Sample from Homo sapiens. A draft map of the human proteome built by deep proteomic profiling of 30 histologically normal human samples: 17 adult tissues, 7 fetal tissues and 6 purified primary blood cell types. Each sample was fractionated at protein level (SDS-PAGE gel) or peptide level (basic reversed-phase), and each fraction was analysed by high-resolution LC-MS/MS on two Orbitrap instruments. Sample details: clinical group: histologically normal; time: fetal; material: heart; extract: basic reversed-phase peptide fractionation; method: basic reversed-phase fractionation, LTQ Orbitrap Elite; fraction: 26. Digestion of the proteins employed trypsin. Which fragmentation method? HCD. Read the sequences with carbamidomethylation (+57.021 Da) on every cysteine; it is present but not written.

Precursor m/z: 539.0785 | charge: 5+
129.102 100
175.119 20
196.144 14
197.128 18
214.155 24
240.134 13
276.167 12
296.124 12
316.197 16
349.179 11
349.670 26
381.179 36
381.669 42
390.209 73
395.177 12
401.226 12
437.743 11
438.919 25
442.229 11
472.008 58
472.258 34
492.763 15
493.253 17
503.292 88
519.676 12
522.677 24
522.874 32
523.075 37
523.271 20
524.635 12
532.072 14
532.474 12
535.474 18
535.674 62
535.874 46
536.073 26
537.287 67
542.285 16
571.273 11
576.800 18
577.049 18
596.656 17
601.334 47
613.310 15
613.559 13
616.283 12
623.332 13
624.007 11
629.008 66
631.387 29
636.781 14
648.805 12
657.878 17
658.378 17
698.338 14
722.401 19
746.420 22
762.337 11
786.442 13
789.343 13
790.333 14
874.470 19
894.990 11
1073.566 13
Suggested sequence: QLM(+15.99)HSGHPSEKEIKAQQDKLNTR
Probability: 99%
Also possible: -
Modifications: oxidation on M3
Monoisotopic mass: 2690.3558 Da
Matched intensity: 57%
Source protein: Spectrin beta chain, non-erythrocytic 1 (SPTBN1, Q01082)
Precursor neutral mass: 2690.356 Da
Order not fixed by the main ion series: Q1-H7, S9-E10, A15-Q16
What each peak is: 175.119 [y1] | 276.167 [y2] | 390.209 [y3] | 503.292 [y4] | 631.387 [y5] | 316.197 [y5(2+)] | 746.420 [y6] | 874.470 [y7] | 437.743 [y7(2+)] | 1073.566 [y9] | 537.287 [y9(2+)] | 601.334 [y10(2+)] | 401.226 [y10(3+)] | 657.878 [y11(2+)] | 438.919 [y11(3+)] | 722.401 [y12(2+)] | 786.442 [y13(2+)] | 524.635 [y13(3+)] | 596.656 [y15(3+)] | 629.008 [y16(3+)] | 492.763 [y8-H2O(2+)] | 493.253 [y8-NH3(2+)] | 789.343 [b7-H2O] | 790.333 [b7-NH3] | 395.177 [b7-H2O(2+)] | 616.283 [b11-NH3(2+)] | 214.155 [a2] | 535.474 [p-H2O(5+)] | 535.674 [p-NH3(5+)] | 442.229 [PSEK internal] | 571.273 [PSEKE internal] | 535.874 [p-NH3(5+) 13C] | 536.073 [p-NH3(5+) 13C2] | 658.378 [y11(2+) 13C]